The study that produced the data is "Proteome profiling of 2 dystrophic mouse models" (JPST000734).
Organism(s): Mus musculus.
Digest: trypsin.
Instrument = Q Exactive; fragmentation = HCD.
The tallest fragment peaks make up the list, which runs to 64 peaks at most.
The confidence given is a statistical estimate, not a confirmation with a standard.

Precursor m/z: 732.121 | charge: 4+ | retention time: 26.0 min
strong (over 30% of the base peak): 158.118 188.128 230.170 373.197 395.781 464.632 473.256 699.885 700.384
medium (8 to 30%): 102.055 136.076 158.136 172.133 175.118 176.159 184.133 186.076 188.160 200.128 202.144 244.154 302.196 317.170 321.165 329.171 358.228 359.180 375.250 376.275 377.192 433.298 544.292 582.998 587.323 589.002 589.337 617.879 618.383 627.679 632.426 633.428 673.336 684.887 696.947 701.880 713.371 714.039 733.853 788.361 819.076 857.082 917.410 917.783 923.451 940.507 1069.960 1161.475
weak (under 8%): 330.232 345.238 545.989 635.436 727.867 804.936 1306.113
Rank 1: (tmt)-QDAEDEEDEEDEK(tmt)DK(tmt)GK(tmt) 99%
Modifications: a TMT 6/10/11-plex tag on the N-terminus, a TMT 6/10/11-plex tag on K13, a TMT 6/10/11-plex tag on K15 and a TMT 6/10/11-plex tag on K17 | Calculated mass: 2924.4546 Da | Share of listed intensity explained: 38% | Bond coverage: 13 of 16 | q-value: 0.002 | Protein: Nuclear migration protein nudC (Nudc, O35685) | Neutral mass: 2924.455 Da
Peak labels: 230.170 [tag ion] | 473.256 [b2] | 464.632 [y6 3+] | 395.781 [y3 2+] | 788.361 [b5] | 358.228 [b1] | 589.337 [y9 3+ iso1] | 1161.475 [b8] | 376.275 [y1] | 544.292 [b3] | 673.336 [b4] | 917.410 [b6] | 102.055 [Imm-E] | 589.002 [y9 3+] | 433.298 [y2] | 940.507 [y10 2+] | 713.371 [y12 3+] | 330.232 [a1] | 545.989 [y8 3+] | 727.867 [p-NH3 4+]